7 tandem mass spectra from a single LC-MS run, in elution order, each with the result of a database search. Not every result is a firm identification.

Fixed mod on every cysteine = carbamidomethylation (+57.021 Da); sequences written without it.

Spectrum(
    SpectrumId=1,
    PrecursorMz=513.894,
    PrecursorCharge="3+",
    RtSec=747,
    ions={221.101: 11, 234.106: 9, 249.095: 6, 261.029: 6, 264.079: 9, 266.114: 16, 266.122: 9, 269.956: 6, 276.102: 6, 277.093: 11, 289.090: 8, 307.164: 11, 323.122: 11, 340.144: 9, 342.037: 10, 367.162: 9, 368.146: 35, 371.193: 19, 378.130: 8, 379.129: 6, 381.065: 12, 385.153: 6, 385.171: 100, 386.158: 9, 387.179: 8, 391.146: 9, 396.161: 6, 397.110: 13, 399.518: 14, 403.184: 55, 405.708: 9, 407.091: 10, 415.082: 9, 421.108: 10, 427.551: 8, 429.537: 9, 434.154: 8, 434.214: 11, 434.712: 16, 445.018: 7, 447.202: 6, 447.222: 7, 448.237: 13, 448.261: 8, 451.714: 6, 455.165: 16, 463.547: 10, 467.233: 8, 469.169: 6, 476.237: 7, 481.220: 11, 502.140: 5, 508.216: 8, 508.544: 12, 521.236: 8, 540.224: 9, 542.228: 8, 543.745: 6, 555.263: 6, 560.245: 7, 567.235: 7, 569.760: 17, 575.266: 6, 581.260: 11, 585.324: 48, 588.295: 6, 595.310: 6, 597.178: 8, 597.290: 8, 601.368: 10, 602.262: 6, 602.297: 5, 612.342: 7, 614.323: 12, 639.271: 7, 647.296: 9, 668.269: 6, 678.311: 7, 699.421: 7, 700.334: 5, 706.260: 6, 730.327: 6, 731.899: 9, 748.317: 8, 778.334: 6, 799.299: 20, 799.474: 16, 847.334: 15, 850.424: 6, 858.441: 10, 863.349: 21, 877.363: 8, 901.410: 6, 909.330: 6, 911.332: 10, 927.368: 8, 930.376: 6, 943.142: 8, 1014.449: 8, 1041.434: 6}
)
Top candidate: HQHPLQCTM(+15.99)EKD
Est. probability: 90%
Fragment annotation:
b2-NH3: 249.095
b2: 266.122
b5++: 307.164
b6++: 371.193
int. TM(+15.99)E: 378.130
b3-H2O: 385.171
b3-NH3: 386.158
y6-H2O++: 391.146
b3: 403.184
precursor-NH3+++: 508.216
y9-H2O++: 560.245
y5-CH4SO: 575.266
b5-H2O: 595.310
y5: 639.271
y6: 799.299
b7: 901.410
y7: 927.368

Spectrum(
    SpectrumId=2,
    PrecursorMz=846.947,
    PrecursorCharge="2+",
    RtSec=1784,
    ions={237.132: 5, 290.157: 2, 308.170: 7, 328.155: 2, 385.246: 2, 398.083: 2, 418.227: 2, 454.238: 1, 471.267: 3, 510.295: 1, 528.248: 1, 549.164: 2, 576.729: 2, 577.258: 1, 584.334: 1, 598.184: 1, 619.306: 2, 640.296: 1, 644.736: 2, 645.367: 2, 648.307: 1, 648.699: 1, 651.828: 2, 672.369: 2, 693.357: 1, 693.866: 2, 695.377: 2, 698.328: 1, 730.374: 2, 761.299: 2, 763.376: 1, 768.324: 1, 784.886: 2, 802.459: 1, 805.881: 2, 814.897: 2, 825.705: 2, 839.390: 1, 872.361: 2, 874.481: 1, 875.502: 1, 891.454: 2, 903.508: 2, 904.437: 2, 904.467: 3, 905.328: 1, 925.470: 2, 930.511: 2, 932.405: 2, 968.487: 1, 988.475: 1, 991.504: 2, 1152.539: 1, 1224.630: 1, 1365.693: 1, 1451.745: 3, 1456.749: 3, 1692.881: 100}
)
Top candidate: HVAPTEQGAAFLPQAR
Est. probability: 90%
Fragment annotation:
b2: 237.132
b3-H2O: 290.157
b3: 308.170
y4-NH3: 454.238
y4: 471.267
b13-NH3++: 651.828
y13++: 693.357
b7: 763.376
y7: 802.459
y9: 930.511
y14: 1456.749
precursor: 1692.881

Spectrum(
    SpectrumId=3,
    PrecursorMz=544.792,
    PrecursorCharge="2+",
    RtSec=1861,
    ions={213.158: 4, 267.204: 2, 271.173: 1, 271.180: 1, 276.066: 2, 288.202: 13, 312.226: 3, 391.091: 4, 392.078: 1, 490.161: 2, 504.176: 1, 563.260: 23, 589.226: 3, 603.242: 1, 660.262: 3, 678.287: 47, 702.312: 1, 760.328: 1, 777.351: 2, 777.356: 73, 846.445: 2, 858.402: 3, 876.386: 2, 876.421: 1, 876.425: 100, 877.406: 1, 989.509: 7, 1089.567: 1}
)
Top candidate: VIVVDCDLR
Est. probability: 99%
Fragment annotation:
b2: 213.158
y2-NH3: 271.173
int. DC: 276.066
y2: 288.202
b3: 312.226
int. DCD: 391.091
int. VDCD: 490.161
int. DCDL: 504.176
y4: 563.260
y5: 678.287
y6-NH3: 760.328
y6: 777.356
y7: 876.425
y8: 989.509

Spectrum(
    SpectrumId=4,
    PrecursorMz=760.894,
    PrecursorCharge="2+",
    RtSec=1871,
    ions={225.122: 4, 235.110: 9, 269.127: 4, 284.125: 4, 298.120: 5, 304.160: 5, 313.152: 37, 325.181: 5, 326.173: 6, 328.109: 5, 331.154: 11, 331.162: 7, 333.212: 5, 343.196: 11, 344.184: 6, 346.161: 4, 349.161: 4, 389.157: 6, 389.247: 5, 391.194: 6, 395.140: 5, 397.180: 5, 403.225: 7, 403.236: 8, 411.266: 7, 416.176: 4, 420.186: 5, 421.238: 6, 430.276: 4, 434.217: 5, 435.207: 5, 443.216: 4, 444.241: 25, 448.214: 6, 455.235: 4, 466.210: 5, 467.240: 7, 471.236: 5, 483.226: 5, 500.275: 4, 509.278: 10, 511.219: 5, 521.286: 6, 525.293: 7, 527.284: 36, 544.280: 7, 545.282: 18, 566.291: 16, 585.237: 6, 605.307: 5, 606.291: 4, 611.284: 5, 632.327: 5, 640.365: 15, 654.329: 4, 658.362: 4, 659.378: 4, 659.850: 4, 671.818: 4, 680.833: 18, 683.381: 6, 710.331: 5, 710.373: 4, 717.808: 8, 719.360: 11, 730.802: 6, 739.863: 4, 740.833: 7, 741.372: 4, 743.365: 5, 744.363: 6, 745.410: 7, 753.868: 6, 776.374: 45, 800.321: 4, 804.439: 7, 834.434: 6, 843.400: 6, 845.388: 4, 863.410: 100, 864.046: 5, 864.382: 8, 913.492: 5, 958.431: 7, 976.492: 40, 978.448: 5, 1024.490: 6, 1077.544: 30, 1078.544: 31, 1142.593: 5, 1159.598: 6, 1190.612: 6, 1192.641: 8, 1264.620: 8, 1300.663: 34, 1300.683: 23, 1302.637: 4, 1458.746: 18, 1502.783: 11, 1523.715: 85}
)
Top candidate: TTQLTISGNLEDTK
Est. probability: 99%
Fragment annotation:
b3-H2O: 313.152
b3: 331.162
int. TQL: 343.196
y3-NH3: 346.161
b4: 444.241
b5-H2O: 527.284
b5: 545.282
y5: 605.307
b6-H2O: 640.365
y12++: 659.850
y13++: 710.373
y6: 719.360
b7: 745.410
y7: 776.374
y8-H2O: 845.388
y8: 863.410
y9: 976.492
y10: 1077.544
y10 isotope: 1078.544
y11: 1190.612
y12-H2O: 1300.683

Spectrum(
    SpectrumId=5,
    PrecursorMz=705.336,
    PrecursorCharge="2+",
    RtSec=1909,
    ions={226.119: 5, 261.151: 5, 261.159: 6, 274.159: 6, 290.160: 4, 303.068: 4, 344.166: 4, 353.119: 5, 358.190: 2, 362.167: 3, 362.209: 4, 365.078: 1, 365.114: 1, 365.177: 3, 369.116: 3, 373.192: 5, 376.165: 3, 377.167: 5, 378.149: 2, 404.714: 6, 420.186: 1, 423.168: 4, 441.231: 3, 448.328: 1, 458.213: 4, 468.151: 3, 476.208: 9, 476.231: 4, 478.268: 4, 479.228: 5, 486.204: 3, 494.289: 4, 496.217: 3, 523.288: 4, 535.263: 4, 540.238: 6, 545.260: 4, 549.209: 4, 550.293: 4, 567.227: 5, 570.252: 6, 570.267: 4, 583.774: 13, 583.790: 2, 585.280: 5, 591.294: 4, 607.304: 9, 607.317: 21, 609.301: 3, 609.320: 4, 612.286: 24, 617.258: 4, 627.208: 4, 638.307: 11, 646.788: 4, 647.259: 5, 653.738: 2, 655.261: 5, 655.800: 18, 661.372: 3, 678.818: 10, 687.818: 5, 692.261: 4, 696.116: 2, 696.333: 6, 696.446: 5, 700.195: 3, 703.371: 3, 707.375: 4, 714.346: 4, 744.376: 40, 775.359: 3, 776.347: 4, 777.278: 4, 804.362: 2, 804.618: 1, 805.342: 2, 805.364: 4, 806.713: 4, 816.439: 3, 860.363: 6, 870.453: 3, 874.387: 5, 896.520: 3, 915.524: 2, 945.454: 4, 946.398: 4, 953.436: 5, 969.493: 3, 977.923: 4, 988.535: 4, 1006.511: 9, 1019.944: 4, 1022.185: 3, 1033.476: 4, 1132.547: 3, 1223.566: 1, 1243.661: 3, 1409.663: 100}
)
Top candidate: VSGCYVHGLFDR
Est. probability: 99%
Fragment annotation:
b3-H2O: 226.119
y3-NH3: 420.186
int. CYV: 423.168
int. SGCY: 468.151
b5-H2O: 549.209
y4: 550.293
b5: 567.227
y9++: 583.774
y5: 607.317
y10++: 612.286
y11-H2O++: 646.788
y11++: 655.800
precursor-H2O++: 696.333
y6: 744.376
b8: 860.363
y8: 1006.511
y10: 1223.566
precursor: 1409.663

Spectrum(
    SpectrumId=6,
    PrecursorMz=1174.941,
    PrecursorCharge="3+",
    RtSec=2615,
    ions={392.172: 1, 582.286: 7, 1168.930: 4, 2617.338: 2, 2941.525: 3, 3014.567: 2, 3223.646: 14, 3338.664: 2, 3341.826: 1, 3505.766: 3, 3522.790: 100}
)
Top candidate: ALDPNAPNIGIVSAYNDM(+15.99)LSAHQPLEAYPALIK
Est. probability: 60%
Competing matches: none of these, probability 40%
Fragment annotation:
b6: 582.286
precursor-H2O+++: 1168.930
y24: 2617.338
y27: 2941.525
y30: 3223.646
y31: 3338.664
precursor: 3522.790

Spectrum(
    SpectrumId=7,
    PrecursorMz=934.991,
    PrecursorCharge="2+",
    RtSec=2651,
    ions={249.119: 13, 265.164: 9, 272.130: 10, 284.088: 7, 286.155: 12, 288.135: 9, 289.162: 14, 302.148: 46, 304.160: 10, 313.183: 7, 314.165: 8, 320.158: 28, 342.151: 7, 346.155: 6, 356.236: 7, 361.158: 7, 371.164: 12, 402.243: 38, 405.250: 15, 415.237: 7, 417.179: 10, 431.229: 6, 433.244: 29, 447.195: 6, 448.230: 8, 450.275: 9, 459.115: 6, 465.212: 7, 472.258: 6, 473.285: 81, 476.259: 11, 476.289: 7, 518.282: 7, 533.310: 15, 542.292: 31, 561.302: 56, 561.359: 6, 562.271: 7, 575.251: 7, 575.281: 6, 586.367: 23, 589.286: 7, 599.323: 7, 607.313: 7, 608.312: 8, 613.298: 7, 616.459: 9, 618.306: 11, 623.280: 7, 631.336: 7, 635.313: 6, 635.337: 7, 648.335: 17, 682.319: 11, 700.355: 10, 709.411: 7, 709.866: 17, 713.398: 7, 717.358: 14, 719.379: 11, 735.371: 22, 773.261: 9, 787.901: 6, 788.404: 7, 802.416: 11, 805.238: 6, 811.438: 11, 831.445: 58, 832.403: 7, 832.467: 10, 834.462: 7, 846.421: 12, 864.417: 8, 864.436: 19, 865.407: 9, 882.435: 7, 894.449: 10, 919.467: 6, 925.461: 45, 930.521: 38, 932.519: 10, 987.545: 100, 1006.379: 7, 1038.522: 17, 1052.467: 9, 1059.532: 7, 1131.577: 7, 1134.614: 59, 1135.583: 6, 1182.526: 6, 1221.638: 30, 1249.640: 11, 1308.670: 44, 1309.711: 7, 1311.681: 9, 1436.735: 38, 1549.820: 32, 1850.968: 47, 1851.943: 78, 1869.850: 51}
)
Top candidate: FTALQSSFGVNMLALNR
Est. probability: 99%
Fragment annotation:
b2: 249.119
y2-NH3: 272.130
y2: 289.162
b3-H2O: 302.148
b3: 320.158
y3: 402.243
a4: 405.250
b4-H2O: 415.237
b4: 433.244
y4: 473.285
a5: 533.310
b5: 561.302
y5: 586.367
b6: 648.335
y13-H2O++: 709.866
b7-H2O: 717.358
b7: 735.371
y15-NH3++: 802.416
y7: 831.445
b8-H2O: 864.417
b8-NH3: 865.407
b8: 882.435
y8: 930.521
y9: 987.545
b10: 1038.522
y10: 1134.614
y11: 1221.638
y12: 1308.670
y13: 1436.735
y14: 1549.820

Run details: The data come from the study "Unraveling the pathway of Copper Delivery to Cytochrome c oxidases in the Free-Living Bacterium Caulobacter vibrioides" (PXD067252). Species sampled: Caulobacter vibrioides NA1000. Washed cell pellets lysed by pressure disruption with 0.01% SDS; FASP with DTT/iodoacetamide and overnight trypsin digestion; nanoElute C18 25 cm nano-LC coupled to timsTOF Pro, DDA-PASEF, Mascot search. Recorded for this sample: strain: NA1000; material: whole cells. The protein sample was treated with trypsin for digestion. MS used: timsTOF Pro.